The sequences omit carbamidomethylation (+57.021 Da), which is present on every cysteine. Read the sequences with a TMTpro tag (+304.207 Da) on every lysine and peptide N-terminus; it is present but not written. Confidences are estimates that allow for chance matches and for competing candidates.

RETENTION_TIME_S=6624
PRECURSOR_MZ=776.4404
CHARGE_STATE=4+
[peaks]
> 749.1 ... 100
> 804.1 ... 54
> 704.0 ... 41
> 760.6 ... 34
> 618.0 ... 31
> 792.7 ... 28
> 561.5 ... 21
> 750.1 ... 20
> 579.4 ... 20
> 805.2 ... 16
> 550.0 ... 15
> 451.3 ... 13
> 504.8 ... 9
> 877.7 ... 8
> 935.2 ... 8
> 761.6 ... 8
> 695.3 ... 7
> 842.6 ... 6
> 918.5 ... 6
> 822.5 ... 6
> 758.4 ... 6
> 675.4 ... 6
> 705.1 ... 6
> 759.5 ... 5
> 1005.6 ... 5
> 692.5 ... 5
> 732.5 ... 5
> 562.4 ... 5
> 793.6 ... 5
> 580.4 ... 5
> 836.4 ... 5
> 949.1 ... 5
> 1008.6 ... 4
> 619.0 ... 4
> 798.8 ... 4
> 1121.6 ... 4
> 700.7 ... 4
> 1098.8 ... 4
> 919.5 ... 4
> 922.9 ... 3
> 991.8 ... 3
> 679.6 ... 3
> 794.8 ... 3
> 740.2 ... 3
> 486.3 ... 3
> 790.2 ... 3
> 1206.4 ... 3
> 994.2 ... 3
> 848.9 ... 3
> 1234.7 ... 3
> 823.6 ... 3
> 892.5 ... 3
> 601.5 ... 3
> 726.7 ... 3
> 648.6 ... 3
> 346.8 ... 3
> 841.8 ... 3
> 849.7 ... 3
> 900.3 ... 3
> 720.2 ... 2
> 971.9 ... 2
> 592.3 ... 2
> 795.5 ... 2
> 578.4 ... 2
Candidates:
  TTSEVWLIDGLSPWDPPVLIQK: almost certain
Elemental formula: C133[13C]14H230N28[15N]4O40 | Theoretical neutral mass: 3101.7298 Da | Precursor mass error: +0.9 ppm | Explained intensity: 68% | Bonds covered: 12 of 21 | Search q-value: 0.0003 | Protein: Prolyl endopeptidase-like (PREPL, Q4J6C6) | Protein's organism: Homo sapiens | Neutral mass: 3101.732 Da | Order not fixed by the main ion series: T1-V5, P13-D15, P16-L19
Fragment assignments: y1 (451.3), b6^2 (504.8), y7^2 (550.0), y2-H2O or b7^2 (561.5), y2 (579.4), y2 iso1 (580.4), b8^2 (618.0), y3 (692.5), b10^2 (704.0), y10^2 (749.1), b11^2 (760.6), y11^2 (792.7), b12^2 (804.1), b5 (822.5), b5 iso1 (823.6), y13^2 (877.7), y14^2 (935.2), y15^2 (991.8), b6 (1008.6), y7 (1098.8), b7 (1121.6), b8 (1234.7)

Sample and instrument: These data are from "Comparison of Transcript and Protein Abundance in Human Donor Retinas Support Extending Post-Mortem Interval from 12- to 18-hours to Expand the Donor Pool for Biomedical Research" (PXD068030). The analysed material came from Homo sapiens. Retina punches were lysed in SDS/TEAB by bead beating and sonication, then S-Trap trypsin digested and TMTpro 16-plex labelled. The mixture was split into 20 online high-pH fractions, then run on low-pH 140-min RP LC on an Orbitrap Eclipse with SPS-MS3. Conditions of this sample: material: retina (macular punch inferior to fovea); mixed in multiplex: post-mortem interval 12 h and 18 h, 7 donors; fraction: high pH fraction 32% acetonitrile. Enzyme used for proteolysis: trypsin. Tandem mass spectra were obtained on Orbitrap Eclipse by means of CID fragmentation. Fragment m/z values are accurate only to about 0.5.